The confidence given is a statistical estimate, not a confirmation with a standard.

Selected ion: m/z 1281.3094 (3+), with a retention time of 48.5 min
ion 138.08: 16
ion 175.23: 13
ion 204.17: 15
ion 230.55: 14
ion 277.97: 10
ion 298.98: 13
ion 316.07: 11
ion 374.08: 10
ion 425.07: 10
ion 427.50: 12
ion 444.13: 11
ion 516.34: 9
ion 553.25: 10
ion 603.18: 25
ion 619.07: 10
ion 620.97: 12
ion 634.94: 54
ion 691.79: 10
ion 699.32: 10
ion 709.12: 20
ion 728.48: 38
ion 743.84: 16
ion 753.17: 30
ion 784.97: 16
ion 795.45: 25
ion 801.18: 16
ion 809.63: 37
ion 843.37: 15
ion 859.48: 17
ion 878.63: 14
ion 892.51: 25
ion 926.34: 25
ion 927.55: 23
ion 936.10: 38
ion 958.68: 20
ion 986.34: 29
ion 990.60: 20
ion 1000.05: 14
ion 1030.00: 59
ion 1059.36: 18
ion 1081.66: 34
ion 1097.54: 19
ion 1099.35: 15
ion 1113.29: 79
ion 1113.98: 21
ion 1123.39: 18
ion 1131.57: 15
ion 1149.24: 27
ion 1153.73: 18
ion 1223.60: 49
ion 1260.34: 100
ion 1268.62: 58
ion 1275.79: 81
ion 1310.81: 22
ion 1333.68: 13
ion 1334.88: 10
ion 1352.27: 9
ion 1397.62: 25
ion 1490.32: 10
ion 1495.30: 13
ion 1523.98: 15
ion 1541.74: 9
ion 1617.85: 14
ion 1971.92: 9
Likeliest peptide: NSPVTKTPPRDLPTIPGVTSPSSDEPPM[Oxidation]EASQSHLR 0.90
Modified residues: oxidation on M28; Calculated monoisotopic mass: 3840.8952 Da; Mass error: +2.9 ppm; Share of listed intensity explained: 49%; Backbone bonds with an ion: 11 of 35; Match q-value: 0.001; Measured neutral mass: 3840.906 Da
Fragment assignments: 175.23 y1, 298.98 b3, 425.07 y3, 634.94 y11^2+, 699.32 y12^2+, 728.48 b7, 753.17 b14^2+, 809.63 b15^2+, 892.51 y16^2+, 936.10 b18^2+, 986.34 y18^2+ or b19^2+, 1030.00 b20^2+, 1113.29 y21^2+, 1149.24 y32^3+, 1153.73 y10-18, 1223.60 b24^2+ or b35^3+, 1268.62 y11, 1275.79 precursor-18^3+, 1397.62 y12, 1617.85 b15, 1971.92 y18

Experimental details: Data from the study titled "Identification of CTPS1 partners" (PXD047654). The sample originates from Homo sapiens. Experimental condition: strain: HEK293T; material: cells; extract: GFP-Trap immunoprecipitate, on-bead tryptic digest. Proteins were digested with trypsin. Mass spectrometer Orbitrap Fusion, fragmentation HCD. Fragments were measured at unit resolution, so match them within 0.5 m/z.